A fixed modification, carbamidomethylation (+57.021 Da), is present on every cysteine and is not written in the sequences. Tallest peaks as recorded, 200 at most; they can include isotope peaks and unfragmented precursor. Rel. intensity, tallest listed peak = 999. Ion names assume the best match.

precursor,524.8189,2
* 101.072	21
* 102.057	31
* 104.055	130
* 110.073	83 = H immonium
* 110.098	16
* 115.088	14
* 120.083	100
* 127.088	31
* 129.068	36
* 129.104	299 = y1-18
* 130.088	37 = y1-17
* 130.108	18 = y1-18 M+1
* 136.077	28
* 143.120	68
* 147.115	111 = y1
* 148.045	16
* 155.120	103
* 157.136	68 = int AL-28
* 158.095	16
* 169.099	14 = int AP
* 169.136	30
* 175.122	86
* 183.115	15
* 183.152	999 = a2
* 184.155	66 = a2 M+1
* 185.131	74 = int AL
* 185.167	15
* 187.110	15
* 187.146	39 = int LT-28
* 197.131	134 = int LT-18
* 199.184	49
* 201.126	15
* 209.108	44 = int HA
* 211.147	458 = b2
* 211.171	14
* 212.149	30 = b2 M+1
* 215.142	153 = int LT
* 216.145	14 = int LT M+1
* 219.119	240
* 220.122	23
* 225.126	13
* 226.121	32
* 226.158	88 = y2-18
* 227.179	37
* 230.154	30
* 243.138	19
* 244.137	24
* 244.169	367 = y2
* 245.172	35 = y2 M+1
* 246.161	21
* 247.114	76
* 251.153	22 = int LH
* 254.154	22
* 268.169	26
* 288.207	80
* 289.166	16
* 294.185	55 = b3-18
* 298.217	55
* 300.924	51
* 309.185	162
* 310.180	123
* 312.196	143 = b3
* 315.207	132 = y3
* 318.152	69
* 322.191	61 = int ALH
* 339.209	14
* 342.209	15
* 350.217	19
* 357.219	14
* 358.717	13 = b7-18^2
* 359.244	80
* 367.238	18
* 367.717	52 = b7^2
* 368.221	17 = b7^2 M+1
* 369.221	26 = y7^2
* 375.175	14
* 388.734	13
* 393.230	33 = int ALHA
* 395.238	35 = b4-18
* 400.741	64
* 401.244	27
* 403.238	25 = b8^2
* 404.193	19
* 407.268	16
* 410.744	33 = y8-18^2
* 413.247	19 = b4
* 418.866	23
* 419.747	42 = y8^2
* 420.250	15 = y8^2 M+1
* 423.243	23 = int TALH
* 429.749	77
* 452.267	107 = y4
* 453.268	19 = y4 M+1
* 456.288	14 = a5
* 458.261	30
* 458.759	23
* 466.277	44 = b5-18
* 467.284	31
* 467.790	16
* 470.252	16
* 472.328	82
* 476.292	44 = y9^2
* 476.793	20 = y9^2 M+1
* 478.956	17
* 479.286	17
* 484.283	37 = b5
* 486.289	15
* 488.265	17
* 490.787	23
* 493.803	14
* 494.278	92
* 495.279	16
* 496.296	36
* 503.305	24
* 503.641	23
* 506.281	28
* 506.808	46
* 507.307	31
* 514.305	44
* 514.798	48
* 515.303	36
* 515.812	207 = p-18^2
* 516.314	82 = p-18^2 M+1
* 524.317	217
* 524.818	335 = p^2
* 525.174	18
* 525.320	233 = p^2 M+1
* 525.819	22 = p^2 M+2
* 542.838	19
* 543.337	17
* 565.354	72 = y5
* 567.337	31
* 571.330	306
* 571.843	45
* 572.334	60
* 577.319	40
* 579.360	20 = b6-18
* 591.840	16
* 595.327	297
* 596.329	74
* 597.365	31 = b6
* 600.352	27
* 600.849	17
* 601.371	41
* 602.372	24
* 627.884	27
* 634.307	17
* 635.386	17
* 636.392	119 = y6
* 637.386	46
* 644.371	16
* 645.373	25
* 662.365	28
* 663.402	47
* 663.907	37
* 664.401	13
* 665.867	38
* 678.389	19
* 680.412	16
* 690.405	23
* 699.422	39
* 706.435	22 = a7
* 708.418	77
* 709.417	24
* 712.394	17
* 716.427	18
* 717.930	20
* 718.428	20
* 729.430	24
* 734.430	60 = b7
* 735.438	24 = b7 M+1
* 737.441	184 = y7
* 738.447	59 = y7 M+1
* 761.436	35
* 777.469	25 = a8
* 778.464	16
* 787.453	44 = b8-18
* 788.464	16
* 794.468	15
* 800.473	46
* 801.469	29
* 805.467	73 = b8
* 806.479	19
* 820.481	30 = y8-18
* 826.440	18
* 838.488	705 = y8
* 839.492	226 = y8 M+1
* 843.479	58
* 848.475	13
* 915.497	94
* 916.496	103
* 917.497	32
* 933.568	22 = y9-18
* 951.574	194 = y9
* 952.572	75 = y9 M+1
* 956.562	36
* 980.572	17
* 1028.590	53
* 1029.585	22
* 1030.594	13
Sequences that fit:
1. PLTTALHAPK (high, 99%)
PTMs: none
Chemical formula: C48H81N13O13
Precursor mass error: +14.8 ppm
Backbone bonds with an ion: 9 of 9
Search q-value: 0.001
From protein: MBL fold metallo-hydrolase (RAK27_00565, A0AAW9JRE9)
Protein positions: 95-104
Organism: Carnobacterium maltaromaticum
Specificity: one end was not made by the enzyme
Order not fixed by the main ion series: none

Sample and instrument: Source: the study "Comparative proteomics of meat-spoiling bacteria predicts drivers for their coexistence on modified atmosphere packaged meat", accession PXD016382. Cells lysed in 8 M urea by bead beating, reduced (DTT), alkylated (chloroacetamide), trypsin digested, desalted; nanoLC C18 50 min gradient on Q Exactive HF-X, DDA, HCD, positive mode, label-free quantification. Conditions of this sample: material: bacterial cells; medium: meat simulation medium; time: exponential growth phase. The protease used was trypsin. Acquisition details: instrument Q Exactive HF-X, fragmentation HCD.